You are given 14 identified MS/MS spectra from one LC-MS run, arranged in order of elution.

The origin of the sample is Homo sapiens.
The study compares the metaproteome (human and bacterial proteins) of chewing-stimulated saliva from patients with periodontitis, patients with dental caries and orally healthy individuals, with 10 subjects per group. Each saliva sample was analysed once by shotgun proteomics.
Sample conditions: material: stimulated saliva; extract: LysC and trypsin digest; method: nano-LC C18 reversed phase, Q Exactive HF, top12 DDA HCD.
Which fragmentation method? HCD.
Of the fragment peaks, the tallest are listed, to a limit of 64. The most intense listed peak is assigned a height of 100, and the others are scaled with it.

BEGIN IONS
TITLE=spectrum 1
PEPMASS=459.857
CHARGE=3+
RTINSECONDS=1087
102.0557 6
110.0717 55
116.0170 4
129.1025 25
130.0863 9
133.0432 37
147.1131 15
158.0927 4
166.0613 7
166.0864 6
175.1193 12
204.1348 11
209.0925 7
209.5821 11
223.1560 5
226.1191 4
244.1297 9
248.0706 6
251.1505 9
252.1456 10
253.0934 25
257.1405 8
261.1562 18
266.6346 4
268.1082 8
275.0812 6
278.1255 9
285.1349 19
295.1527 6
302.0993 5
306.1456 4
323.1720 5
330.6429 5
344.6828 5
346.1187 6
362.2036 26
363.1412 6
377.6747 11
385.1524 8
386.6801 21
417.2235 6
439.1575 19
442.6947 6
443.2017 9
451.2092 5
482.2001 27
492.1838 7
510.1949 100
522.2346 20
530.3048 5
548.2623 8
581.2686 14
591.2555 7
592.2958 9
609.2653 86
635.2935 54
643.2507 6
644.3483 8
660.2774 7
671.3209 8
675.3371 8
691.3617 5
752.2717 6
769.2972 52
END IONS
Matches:
1. HDEGAVC[Carbamidomethyl]SC[Carbamidomethyl]TGGK (confidence 99%)
Modified residues: carbamidomethylation on C7 and carbamidomethylation on C9
Backbone bonds with an ion: 10 of 12
Observed mass: 1376.549 Da
Annotation: y1 147.1131, y2 204.1348, y3 261.1562, y4 362.2036, y5 522.2346, b2 253.0934, b4 439.1575, b5 510.1949, b6 609.2653, b7 769.2972, b7(2+) 385.1524, y1-H2O 129.1025, y1-NH3 130.0863, y3-NH3 244.1297, y7-NH3 752.2717, b5-H2O 492.1838, b6-H2O 591.2555, a5 482.2001, a6 581.2686, internal C[Carbamidomethyl]S 248.0706, internal DEG 302.0993, imm. E 102.0557, imm. H 110.0717, imm. C(cam) 133.0432

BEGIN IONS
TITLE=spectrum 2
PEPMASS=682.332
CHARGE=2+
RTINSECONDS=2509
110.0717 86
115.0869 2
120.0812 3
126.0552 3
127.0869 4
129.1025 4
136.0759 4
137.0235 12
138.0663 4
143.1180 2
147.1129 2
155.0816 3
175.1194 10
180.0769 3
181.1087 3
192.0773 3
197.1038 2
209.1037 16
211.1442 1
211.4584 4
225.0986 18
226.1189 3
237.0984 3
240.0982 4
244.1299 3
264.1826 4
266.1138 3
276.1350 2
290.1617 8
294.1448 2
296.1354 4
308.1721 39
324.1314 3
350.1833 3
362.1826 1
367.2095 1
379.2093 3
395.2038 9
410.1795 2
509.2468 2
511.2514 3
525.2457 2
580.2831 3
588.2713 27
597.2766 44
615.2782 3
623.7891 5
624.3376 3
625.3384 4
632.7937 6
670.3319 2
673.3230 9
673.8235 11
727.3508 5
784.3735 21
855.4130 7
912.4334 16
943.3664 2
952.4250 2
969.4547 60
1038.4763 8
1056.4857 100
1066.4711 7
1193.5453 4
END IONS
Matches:
1. VAHSGGAGGGAYGFR (confidence 99%)
Modified residues: none
Backbone bonds with an ion: 11 of 14
Observed mass: 1362.649 Da
Annotation: y1 175.1194, y3 379.2093, y6 670.3319, y7 727.3508, y8 784.3735, y9 855.4130, y10 912.4334, y11 969.4547, y12 1056.4857, y13 1193.5453, y13(2+) 597.2766, y14(2+) 632.7937, b3 308.1721, b4 395.2038, b6 509.2468, b7 580.2831, y3-NH3 362.1826, y4-NH3 525.2457, y11-NH3 952.4250, y12-H2O 1038.4763, y13-H2O(2+) 588.2713, y14-H2O(2+) 623.7891, b3-H2O 290.1617, a2 143.1180, a4 367.2095, parent-H2O(2+) 673.3230, internal AH-CO 181.1087, internal HS-CO 197.1038, internal AH 209.1037, internal HS 225.0986, internal AHS 296.1354, imm. H 110.0717, imm. F 120.0812, imm. Y 136.0759, parent-H2O(2+) isotope 673.8235

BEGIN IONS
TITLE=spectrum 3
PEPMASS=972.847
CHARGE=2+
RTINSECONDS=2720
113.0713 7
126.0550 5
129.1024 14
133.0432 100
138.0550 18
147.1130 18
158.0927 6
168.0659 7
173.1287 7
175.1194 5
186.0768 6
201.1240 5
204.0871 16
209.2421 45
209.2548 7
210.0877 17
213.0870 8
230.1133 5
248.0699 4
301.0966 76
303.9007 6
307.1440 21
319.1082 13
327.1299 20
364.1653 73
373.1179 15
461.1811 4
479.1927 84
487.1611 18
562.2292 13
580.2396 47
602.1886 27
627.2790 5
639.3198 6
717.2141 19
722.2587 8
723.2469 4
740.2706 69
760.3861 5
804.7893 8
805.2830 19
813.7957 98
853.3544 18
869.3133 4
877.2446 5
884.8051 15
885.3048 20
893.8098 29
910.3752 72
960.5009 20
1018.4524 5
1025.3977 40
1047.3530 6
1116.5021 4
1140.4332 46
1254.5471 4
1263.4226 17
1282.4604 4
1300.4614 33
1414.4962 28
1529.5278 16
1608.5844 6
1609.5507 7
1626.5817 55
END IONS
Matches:
1. ASC[Carbamidomethyl]PDNC[Carbamidomethyl]DDGLC[Carbamidomethyl]TN[Deamidated]GC[Carbamidomethyl]K (confidence 99%)
Modified residues: carbamidomethylation on C3, carbamidomethylation on C7, carbamidomethylation on C12, deamidation on N14 and carbamidomethylation on C16
Backbone bonds with an ion: 15 of 16
Observed mass: 1943.679 Da
Annotation: y1 147.1130, y2 307.1440, y3 364.1653, y4 479.1927, y5 580.2396, y6 740.2706, y7 853.3544, y8 910.3752, y9 1025.3977, y10 1140.4332, y11 1300.4614, y12 1414.4962, y13 1529.5278, y14 1626.5817, y14(2+) 813.7957, y15(2+) 893.8098, b3 319.1082, y1-H2O 129.1024, y4-H2O 461.1811, y5-H2O 562.2292, y6-H2O 722.2587, y6-NH3 723.2469, y11-H2O 1282.4604, y14-H2O 1608.5844, y14-NH3 1609.5507, y14-H2O(2+) 804.7893, y14-NH3(2+) 805.2830, y15-H2O(2+) 884.8051, y15-NH3(2+) 885.3048, b3-H2O 301.0966, internal PD 213.0870, internal SC[Carbamidomethyl] 248.0699, internal PDN 327.1299, internal C[Carbamidomethyl]PD 373.1179, internal C[Carbamidomethyl]PDN 487.1611, internal PDNC[Carbamidomethyl]D 602.1886, internal PDNC[Carbamidomethyl]DD 717.2141, imm. C(cam) 133.0432

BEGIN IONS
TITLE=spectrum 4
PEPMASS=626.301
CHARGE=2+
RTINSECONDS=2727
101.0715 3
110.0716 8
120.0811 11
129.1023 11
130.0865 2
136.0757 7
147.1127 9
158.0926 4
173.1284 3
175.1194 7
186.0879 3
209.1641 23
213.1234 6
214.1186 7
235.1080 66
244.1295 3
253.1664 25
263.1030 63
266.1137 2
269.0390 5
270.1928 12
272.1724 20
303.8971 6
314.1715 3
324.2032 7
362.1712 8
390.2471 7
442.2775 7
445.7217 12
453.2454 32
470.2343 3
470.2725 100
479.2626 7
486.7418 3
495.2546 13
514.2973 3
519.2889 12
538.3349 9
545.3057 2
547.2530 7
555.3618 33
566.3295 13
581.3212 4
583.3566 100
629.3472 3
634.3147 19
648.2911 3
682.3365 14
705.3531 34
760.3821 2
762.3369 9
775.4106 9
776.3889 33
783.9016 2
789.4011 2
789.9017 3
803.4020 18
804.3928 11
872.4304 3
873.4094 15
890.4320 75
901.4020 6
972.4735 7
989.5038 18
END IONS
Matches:
1. DFVNAADESRK (confidence 99%)
Modified residues: none
Backbone bonds with an ion: 8 of 10
Observed mass: 1250.587 Da
Annotation: y1 147.1127, y3 390.2471, y4 519.2889, y5 634.3147, y6 705.3531, y7 776.3889, y8 890.4320, y8(2+) 445.7217, y9 989.5038, y9(2+) 495.2546, b2 263.1030, b3 362.1712, b5 547.2530, y1-H2O 129.1023, y1-NH3 130.0865, y8-H2O 872.4304, y8-NH3 873.4094, y9-NH3 972.4735, y9-NH3(2+) 486.7418, a2 235.1080, internal NA-CO 158.0926, internal NA 186.0879, internal VN 214.1186, imm. F 120.0811

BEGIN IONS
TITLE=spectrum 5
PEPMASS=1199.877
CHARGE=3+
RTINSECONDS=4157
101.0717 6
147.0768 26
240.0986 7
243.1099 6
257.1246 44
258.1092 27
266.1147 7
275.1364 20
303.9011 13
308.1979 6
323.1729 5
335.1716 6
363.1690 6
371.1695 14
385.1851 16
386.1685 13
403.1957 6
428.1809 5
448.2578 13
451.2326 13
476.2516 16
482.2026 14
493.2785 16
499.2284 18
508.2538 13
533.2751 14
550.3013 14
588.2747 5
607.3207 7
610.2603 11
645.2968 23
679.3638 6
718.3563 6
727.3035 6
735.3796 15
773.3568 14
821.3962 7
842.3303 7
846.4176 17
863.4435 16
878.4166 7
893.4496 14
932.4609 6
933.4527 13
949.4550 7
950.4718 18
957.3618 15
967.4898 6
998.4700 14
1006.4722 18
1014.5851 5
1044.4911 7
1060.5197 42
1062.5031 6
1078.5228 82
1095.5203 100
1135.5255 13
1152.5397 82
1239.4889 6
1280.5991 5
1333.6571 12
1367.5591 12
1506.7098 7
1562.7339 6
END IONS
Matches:
1. QGPPLGGQQSQPSAGDGNQDDGPQQGPPQQGGQQQQ via the M+1 peak (confidence 90%)
Modified residues: none
Backbone bonds with an ion: 19 of 35
Observed mass: 3596.609 Da (M+1 peak)
Annotation: y1 147.0768, y2 275.1364, y3 403.1957, y5 588.2747, y6 645.2968, y7 773.3568, y9 998.4700, y10 1095.5203, y11 1152.5397, y12 1280.5991, b5 493.2785, b6 550.3013, b7 607.3207, b8 735.3796, b9 863.4435, b10 950.4718, b11 1078.5228, b14 1333.6571, b17 1562.7339, y2-H2O 257.1246, y2-NH3 258.1092, y3-H2O 385.1851, y3-NH3 386.1685, y11-NH3 1135.5255, b3-NH3 266.1147, b4-NH3 363.1690, b5-NH3 476.2516, b6-NH3 533.2751, b8-NH3 718.3563, b9-NH3 846.4176, b10-H2O 932.4609, b10-NH3 933.4527, b11-H2O 1060.5197, a1 101.0717, internal NQ 243.1099, internal PPL 308.1979, internal PPQ 323.1729, internal GGQQ 371.1695, internal PSAGD 428.1809, internal PPQQ 451.2326, internal PQQGP 508.2538

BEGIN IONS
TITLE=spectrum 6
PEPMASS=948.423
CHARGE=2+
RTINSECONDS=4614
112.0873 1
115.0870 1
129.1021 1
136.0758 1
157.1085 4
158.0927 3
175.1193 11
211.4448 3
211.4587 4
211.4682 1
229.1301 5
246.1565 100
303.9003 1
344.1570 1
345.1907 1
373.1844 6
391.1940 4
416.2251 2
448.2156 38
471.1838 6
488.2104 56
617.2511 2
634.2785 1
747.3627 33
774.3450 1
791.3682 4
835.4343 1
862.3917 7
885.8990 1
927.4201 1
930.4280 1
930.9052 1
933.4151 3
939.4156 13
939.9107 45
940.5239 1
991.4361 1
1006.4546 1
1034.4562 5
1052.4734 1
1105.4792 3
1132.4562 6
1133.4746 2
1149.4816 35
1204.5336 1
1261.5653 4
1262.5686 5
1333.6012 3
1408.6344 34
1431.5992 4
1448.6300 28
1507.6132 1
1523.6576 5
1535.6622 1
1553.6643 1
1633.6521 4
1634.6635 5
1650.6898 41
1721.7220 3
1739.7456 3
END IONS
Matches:
1. RSEDFGVNEDLADSDAR (confidence 99%)
Modified residues: none
Backbone bonds with an ion: 14 of 16
Observed mass: 1894.831 Da
Annotation: y1 175.1193, y2 246.1565, y4 448.2156, y6 634.2785, y7 747.3627, y8 862.3917, y9 991.4361, y10 1105.4792, y12 1261.5653, y13 1408.6344, y14 1523.6576, y16 1739.7456, b3 373.1844, b4 488.2104, b7 791.3682, b9 1034.4562, b10 1149.4816, b11 1262.5686, b12 1333.6012, b13 1448.6300, b14 1535.6622, b15 1650.6898, b16 1721.7220, y1-H2O 157.1085, y1-NH3 158.0927, y2-NH3 229.1301, y3-NH3 344.1570, y6-NH3 617.2511, b4-NH3 471.1838, b7-NH3 774.3450, b10-NH3 1132.4562, b13-NH3 1431.5992, b15-NH3 1633.6521, a3 345.1907, a9 1006.4546, parent-H2O(2+) 939.4156, parent-NH3(2+) 939.9107, imm. R-NH3 112.0873, b15-NH3 isotope 1634.6635

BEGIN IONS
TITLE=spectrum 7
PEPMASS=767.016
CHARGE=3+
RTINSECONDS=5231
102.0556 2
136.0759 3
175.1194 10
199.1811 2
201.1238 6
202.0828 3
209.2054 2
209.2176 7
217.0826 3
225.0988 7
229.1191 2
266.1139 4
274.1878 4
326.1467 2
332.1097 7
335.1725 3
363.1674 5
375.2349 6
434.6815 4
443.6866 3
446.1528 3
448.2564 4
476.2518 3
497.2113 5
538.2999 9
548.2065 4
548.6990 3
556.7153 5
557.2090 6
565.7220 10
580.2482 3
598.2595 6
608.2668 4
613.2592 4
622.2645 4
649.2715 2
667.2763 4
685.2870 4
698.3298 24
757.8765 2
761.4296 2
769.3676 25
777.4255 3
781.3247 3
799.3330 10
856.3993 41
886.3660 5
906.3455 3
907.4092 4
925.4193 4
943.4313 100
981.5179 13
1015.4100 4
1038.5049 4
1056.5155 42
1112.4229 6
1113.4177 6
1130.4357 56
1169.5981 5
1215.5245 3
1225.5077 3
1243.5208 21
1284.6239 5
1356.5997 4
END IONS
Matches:
1. SHTGNTSNSEDILSSAC[Carbamidomethyl]YTVR (confidence 99%)
Modified residues: carbamidomethylation on C17
Backbone bonds with an ion: 18 of 20
Observed mass: 2298.026 Da
Annotation: y1 175.1194, y2 274.1878, y3 375.2349, y4 538.2999, y5 698.3298, y6 769.3676, y7 856.3993, y8 943.4313, y9 1056.5155, y10 1169.5981, y11 1284.6239, b2 225.0988, b3 326.1467, b5 497.2113, b6 598.2595, b7 685.2870, b8 799.3330, b9 886.3660, b9(2+) 443.6866, b10 1015.4100, b11 1130.4357, b11(2+) 565.7220, b12 1243.5208, b12(2+) 622.2645, b13 1356.5997, y8-H2O 925.4193, y9-H2O 1038.5049, b6-H2O 580.2482, b7-H2O 667.2763, b8-H2O 781.3247, b9-H2O(2+) 434.6815, b11-H2O 1112.4229, b11-NH3 1113.4177, b11-H2O(2+) 556.7153, b11-NH3(2+) 557.2090, b12-H2O 1225.5077, b12-H2O(2+) 613.2592, a12 1215.5245, internal LS 201.1238, internal SN 202.0828, internal SE 217.0826, internal DI 229.1191, internal SED 332.1097, internal NSED 446.1528, imm. E 102.0556, imm. Y 136.0759

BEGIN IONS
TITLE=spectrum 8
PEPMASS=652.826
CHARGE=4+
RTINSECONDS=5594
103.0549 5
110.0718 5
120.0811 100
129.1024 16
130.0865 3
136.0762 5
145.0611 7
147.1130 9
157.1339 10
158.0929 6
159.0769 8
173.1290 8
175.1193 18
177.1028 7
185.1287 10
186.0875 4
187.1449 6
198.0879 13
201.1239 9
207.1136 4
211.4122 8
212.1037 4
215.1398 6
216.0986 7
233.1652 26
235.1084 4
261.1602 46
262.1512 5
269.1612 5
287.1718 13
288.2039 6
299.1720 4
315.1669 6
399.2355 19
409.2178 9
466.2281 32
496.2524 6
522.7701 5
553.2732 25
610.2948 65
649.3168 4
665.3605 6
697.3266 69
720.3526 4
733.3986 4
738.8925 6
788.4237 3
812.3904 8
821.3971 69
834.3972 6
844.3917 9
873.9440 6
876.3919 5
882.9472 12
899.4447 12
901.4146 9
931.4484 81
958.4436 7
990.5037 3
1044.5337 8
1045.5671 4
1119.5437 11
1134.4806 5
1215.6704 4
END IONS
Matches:
1. [Acetyl]-SLRISSSKGSLGGGFSSGGFSGGSFSR (confidence 99%)
Modified residues: acetylation on the N-terminus
Backbone bonds with an ion: 15 of 26
Observed mass: 2607.275 Da
Annotation: y1 175.1193, y2 262.1512, y3 409.2178, y4 496.2524, y5 553.2732, y6 610.2948, y7 697.3266, y8 844.3917, y9 901.4146, y10 958.4436, b3 399.2355, b10 1045.5671, b12 1215.6704, b14(2+) 665.3605, b15(2+) 738.8925, b19(2+) 882.9472, y1-NH3 158.0929, b19-H2O(2+) 873.9440, a2 215.1398, internal GS 145.0611, internal IS-CO 173.1290, internal IS 201.1239, internal FS-CO 207.1136, internal FS 235.1084, internal GSLG 315.1669, imm. F 120.0811

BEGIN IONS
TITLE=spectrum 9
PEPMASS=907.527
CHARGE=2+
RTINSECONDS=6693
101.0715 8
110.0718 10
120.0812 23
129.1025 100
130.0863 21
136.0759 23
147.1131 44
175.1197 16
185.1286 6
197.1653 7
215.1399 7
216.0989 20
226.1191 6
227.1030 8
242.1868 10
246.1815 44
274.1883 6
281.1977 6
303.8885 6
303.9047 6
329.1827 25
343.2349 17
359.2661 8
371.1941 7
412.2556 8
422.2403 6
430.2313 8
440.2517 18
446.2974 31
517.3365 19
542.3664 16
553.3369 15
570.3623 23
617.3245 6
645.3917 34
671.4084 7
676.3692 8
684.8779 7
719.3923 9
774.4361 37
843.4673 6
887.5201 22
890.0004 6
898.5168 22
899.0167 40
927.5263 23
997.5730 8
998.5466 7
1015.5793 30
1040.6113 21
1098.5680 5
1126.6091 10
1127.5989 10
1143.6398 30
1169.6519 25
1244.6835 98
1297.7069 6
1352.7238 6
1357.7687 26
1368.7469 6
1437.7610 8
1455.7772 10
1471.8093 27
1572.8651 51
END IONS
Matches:
1. KITNLTQQLEQASIVK (confidence 99%)
Modified residues: none
Backbone bonds with an ion: 15 of 15
Observed mass: 1813.039 Da
Annotation: y1 147.1131, y2 246.1815, y3 359.2661, y4 446.2974, y5 517.3365, y6 645.3917, y7 774.4361, y8 887.5201, y9 1015.5793, y10 1143.6398, y11 1244.6835, y12 1357.7687, y13 1471.8093, y14 1572.8651, y15(2+) 843.4673, b2 242.1868, b3 343.2349, b5 570.3623, b6 671.4084, b8 927.5263, b9 1040.6113, b10 1169.6519, b11 1297.7069, b12 1368.7469, b12(2+) 684.8779, b13 1455.7772, y1-H2O 129.1025, y1-NH3 130.0863, y9-H2O 997.5730, y9-NH3 998.5466, y10-NH3 1126.6091, b4-NH3 440.2517, b5-NH3 553.3369, b12-NH3(2+) 676.3692, b13-H2O 1437.7610, b13-H2O(2+) 719.3923, a5 542.3664, parent-H2O(2+) 898.5168, parent-NH3(2+) 899.0167, internal IT 215.1399, internal TN 216.0989, internal ITN 329.1827, internal QLE 371.1941, internal TNLT 430.2313, imm. Q 101.0715

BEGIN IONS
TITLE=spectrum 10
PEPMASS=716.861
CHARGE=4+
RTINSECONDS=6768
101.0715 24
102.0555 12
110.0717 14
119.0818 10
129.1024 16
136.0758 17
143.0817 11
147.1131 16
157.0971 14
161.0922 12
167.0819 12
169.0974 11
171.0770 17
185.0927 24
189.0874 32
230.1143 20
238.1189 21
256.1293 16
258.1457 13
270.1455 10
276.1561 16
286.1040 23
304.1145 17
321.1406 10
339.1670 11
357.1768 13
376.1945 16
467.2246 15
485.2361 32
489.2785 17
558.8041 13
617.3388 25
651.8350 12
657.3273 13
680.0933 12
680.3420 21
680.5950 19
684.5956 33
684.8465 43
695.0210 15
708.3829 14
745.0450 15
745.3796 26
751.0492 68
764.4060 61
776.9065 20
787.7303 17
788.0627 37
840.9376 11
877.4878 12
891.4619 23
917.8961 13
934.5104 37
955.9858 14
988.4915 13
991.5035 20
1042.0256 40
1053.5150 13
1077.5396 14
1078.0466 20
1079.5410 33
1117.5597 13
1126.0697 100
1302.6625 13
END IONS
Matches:
1. GAPSATQPATAETQHIADQVRSQLEEK via the M+1 peak (confidence 90%)
Modified residues: none
Backbone bonds with an ion: 15 of 26
Observed mass: 2863.415 Da (M+1 peak)
Annotation: y1 147.1131, y2 276.1561, y9(2+) 558.8041, y11 1302.6625, y11(2+) 651.8350, y12(2+) 708.3829, y13(2+) 776.9065, y14(2+) 840.9376, y15(2+) 891.4619, y16(2+) 955.9858, y17(2+) 991.5035, y18(2+) 1042.0256, y18(3+) 695.0210, y19(2+) 1077.5396, y20(2+) 1126.0697, y20(3+) 751.0492, y25(4+) 684.5956, b6 485.2361, y1-H2O 129.1024, y2-H2O 258.1457, y20-NH3(2+) 1117.5597, b6-H2O 467.2246, a2 101.0715, internal APS-H2O 238.1189, internal APS 256.1293, internal PAT 270.1455, internal PSAT 357.1768, imm. E 102.0555, imm. H 110.0717, y25(4+) isotope 684.8465, y19(2+) isotope 1078.0466

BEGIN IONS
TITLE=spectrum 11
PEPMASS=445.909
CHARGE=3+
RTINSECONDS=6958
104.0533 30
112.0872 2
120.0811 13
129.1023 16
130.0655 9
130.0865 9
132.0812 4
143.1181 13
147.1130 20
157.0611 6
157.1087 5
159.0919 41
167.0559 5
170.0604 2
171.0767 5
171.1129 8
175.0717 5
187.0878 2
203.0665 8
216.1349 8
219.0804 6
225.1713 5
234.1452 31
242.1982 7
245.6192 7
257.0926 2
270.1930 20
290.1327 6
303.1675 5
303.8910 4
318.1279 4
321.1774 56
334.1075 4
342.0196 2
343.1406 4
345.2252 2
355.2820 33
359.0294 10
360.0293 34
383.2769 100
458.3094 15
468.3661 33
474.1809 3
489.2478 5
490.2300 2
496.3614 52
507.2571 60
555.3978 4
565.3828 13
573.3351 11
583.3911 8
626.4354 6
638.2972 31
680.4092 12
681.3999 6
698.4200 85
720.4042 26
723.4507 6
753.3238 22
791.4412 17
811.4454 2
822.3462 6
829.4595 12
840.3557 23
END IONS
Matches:
1. RLLLSDMWSSK (confidence 99%)
Modified residues: none
Backbone bonds with an ion: 9 of 10
Observed mass: 1334.705 Da
Annotation: y1 147.1130, y2 234.1452, y3 321.1774, y4 507.2571, y5 638.2972, y6 753.3238, y7 840.3557, b2 270.1930, b3 383.2769, b4 496.3614, b5 583.3911, b6 698.4200, b7 829.4595, y1-H2O 129.1023, y1-NH3 130.0865, y2-H2O 216.1349, y3-H2O 303.1675, y4-H2O 489.2478, y4-NH3 490.2300, y4-NH3(2+) 245.6192, y7-H2O 822.3462, b5-H2O 565.3828, b6-H2O 680.4092, b6-NH3 681.3999, b7-H2O 811.4454, a2 242.1982, a3 355.2820, a4 468.3661, a5 555.3978, internal SS-H2O 157.0611, internal SS 175.0717, internal SD 203.0665, internal MW-CO 290.1327, internal MW 318.1279, internal SDM 334.1075, imm. M 104.0533, imm. R-NH3 112.0872, imm. W 159.0919

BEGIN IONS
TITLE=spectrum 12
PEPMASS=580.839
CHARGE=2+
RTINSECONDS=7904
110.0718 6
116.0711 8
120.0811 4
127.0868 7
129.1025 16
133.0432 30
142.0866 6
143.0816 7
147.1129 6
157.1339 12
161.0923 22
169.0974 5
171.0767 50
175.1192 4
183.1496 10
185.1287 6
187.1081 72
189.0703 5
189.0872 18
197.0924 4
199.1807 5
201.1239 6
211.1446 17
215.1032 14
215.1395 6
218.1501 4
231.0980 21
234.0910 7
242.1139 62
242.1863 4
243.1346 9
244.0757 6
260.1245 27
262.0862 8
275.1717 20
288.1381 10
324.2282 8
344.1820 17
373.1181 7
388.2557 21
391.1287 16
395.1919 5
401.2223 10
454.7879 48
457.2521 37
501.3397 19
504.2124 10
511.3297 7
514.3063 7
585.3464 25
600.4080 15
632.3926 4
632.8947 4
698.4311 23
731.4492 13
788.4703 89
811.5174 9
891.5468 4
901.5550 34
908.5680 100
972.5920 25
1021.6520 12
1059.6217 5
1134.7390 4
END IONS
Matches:
1. TSALGMVLLGAK (confidence 99%)
Modified residues: none
Backbone bonds with an ion: 11 of 11
Observed mass: 1159.663 Da
Annotation: y1 147.1129, y2 218.1501, y3 275.1717, y4 388.2557, y5 501.3397, y6 600.4080, y7 731.4492, y8 788.4703, y9 901.5550, y10 972.5920, y11 1059.6217, b2 189.0872, b3 260.1245, y1-H2O 129.1025, y2-NH3 201.1239, b2-H2O 171.0767, b3-H2O 242.1139, a2 161.0923, internal GMV 288.1381, internal LGMV 401.2223

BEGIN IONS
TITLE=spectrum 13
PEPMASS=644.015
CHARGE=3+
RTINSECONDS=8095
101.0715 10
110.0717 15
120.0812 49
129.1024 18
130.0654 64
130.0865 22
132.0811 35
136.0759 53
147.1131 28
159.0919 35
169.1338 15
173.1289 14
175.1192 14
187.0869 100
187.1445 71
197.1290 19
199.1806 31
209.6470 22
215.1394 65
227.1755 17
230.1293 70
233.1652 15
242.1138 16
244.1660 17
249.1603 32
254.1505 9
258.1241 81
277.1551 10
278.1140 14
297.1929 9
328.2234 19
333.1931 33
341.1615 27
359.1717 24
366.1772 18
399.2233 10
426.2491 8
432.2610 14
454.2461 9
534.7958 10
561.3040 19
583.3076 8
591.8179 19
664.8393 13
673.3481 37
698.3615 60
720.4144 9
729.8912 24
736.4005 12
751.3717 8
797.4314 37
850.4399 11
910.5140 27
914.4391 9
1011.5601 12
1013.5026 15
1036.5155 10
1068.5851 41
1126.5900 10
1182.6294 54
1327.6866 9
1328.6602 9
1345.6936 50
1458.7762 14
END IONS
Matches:
1. AWTIIYNGTLVHEVWK (confidence 99%)
Modified residues: none
Backbone bonds with an ion: 14 of 15
Observed mass: 1929.023 Da
Annotation: y1 147.1131, y2 333.1931, y3 432.2610, y4 561.3040, y5 698.3615, y6 797.4314, y6(2+) 399.2233, y7 910.5140, y8 1011.5601, y9 1068.5851, y9(2+) 534.7958, y10 1182.6294, y10(2+) 591.8179, y11 1345.6936, y11(2+) 673.3481, y12 1458.7762, y12(2+) 729.8912, b2 258.1241, b3 359.1717, y1-H2O 129.1024, y1-NH3 130.0865, y10-NH3(2+) 583.3076, y11-H2O 1327.6866, y11-NH3 1328.6602, y11-NH3(2+) 664.8393, b3-H2O 341.1615, b4-H2O 454.2461, a2 230.1293, internal TI-CO 187.1445, internal TI-H2O 197.1290, internal II-CO 199.1806, internal TI 215.1394, internal II 227.1755, internal IY-CO 249.1603, internal IY 277.1551, internal YN 278.1140, internal TII 328.2234, internal VHE 366.1772, imm. H 110.0717, imm. Y 136.0759, imm. W 159.0919

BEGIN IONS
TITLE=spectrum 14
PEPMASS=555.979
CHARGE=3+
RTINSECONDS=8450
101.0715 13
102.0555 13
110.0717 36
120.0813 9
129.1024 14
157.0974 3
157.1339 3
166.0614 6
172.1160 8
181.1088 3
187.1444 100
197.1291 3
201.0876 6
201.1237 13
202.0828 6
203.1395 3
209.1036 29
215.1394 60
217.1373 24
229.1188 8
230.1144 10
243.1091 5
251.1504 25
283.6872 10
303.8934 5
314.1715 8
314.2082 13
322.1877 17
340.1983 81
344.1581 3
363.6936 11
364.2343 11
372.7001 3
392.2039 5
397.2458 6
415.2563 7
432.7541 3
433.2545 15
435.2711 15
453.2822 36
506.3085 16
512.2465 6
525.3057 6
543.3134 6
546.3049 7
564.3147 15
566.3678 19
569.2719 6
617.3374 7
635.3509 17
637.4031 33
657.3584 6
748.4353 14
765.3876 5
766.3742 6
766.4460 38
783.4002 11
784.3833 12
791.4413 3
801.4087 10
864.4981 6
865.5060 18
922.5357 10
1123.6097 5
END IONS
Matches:
1. TLVTQNSGVEALIHAI (confidence 99%)
Modified residues: none
Backbone bonds with an ion: 13 of 15
Observed mass: 1664.915 Da
Annotation: y2 203.1395, y3 340.1983, y4 453.2822, y5 566.3678, y5(2+) 283.6872, y6 637.4031, y7 766.4460, y8 865.5060, y9 922.5357, y11 1123.6097, b2 215.1394, b3 314.2082, b4 415.2563, b5 543.3134, b6 657.3584, b8 801.4087, y3-H2O 322.1877, y4-H2O 435.2711, y7-H2O 748.4353, y12-H2O(2+) 617.3374, b2-H2O 197.1291, b4-H2O 397.2458, b5-H2O 525.3057, b8-H2O 783.4002, b8-NH3 784.3833, a2 187.1444, internal GV-CO 129.1024, internal GV 157.0974, internal HA-CO 181.1088, internal EA 201.0876, internal VT 201.1237, internal NS 202.0828, internal HA 209.1036, internal VE 229.1188, internal TQ 230.1144, internal QN 243.1091, internal IH 251.1504, internal EAL 314.1715, internal TQN 344.1581, internal LIH 364.2343, imm. Q 101.0715, imm. E 102.0555, imm. H 110.0717